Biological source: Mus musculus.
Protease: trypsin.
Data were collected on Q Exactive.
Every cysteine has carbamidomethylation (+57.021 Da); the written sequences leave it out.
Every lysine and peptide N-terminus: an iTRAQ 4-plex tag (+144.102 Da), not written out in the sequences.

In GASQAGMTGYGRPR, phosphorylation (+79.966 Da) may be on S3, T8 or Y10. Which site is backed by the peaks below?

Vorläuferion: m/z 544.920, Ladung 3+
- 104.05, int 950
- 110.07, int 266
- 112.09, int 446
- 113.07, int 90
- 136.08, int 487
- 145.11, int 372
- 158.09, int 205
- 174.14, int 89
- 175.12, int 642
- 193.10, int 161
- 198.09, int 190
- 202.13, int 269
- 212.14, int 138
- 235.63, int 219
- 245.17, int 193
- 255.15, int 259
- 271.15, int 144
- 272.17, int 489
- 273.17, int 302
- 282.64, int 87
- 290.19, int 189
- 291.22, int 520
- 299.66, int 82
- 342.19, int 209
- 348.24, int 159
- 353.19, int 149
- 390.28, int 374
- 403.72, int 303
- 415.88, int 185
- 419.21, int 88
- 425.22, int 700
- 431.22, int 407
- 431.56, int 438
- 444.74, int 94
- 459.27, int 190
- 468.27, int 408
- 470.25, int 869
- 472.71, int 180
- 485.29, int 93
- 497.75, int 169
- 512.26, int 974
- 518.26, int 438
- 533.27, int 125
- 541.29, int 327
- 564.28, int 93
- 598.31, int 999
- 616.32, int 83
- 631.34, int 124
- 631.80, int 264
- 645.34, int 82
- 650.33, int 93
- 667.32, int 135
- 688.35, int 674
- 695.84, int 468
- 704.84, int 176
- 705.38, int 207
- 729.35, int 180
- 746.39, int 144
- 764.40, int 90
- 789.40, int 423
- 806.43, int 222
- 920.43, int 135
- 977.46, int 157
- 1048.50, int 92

On the basis of y7++ at 403.72, y9++ at 497.75 and y7 at 806.43, the site that fits is S3, not T8. Judged by y7++ at 403.72, y6 at 705.38 and y7 at 806.43, the fit is to S3 and not to Y10. Assigned site S3: GAS(+79.97)QAGMTGYGRPR.

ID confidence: firm, 99%
Explained peaks: 104.05 is imm. M, 112.09 is imm. R-NH3, 136.08 is imm. Y, 145.11 is whole tag, 158.09 is y1-NH3, 174.14 is a1, 175.12 is y1, 202.13 is b1, 245.17 is a2, 255.15 is y2-NH3, 272.17 is y2, 273.17 is b2, 342.19 is b3-H3PO4, 353.19 is y6++, 403.72 is y7++, 468.27 is y4-NH3, 470.25 is b4-H3PO4, 485.29 is y4, 497.75 is y9++, 512.26 is prec-H3PO4+++, 533.27 is y10++, 541.29 is b5-H3PO4, 598.31 is b6-H3PO4, 631.34 is y5-NH3, 631.80 is y12-H3PO4++, 667.32 is y13-H3PO4++, 688.35 is y6-NH3, 705.38 is y6, 729.35 is b7-H3PO4, 789.40 is y7-NH3, 806.43 is y7, 977.46 is y9-NH3, 1048.50 is y10-NH3